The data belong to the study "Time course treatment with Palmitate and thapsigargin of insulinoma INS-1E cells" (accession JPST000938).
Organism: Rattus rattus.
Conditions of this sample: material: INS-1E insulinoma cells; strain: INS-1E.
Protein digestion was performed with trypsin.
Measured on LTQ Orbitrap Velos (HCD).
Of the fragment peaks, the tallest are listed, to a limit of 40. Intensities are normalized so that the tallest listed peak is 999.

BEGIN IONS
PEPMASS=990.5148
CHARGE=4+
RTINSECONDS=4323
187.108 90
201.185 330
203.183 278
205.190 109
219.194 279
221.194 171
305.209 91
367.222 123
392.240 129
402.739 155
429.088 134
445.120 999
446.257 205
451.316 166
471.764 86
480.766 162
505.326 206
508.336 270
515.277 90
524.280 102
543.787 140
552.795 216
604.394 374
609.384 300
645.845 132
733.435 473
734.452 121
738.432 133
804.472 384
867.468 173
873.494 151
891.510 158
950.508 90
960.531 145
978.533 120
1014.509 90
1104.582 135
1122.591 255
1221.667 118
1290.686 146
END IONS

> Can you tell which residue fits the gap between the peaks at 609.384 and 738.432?
Taking the difference yields 129.048, in agreement with glutamate (E), residue mass 129.043.

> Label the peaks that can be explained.
451.32: y(1) +K(+304.21) | 508.34: y(2) +G | 609.38: y(3) +T | 738.43: y(4) +E | 867.47: y(5) +E | 1014.51: y(6) +M(+15.99) | 392.24: b(1) +(+304.21)-S | 505.33: b(2) +L | 604.39: b(3) +V | 733.44: b(4) +E | 804.47: b(5) +A | 891.51: b(6) +S | 978.53: b(7) +S | 1122.59: b(9) +SG | 1221.67: b(10) +V | 950.51: y(6)-CH4SO | 873.49: b(6)-H2O | 960.53: b(7)-H2O | 1104.58: b(9)-H2O | 1290.69: b(11)-H2O | 187.11: int. VS | 305.21: whole tag

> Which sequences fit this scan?
(+304.21)-SLVEASSSGVSVLSLC(+57.02)EK(+304.21)GDAM(+15.99)IM(+15.99)EETGK(+304.21) (high)

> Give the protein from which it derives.
Proliferation-associated protein 2G4 (Pa2g4, Q6AYD3, Rattus norvegicus), residues 34 to 62.

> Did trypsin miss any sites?
Missed cleavage count: 1; located after K18.

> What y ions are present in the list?
y1, y2, y3, y4, y5 and y6.

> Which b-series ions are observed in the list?
b1, b2, b3, b4, b5, b6, b7, b9 and b10.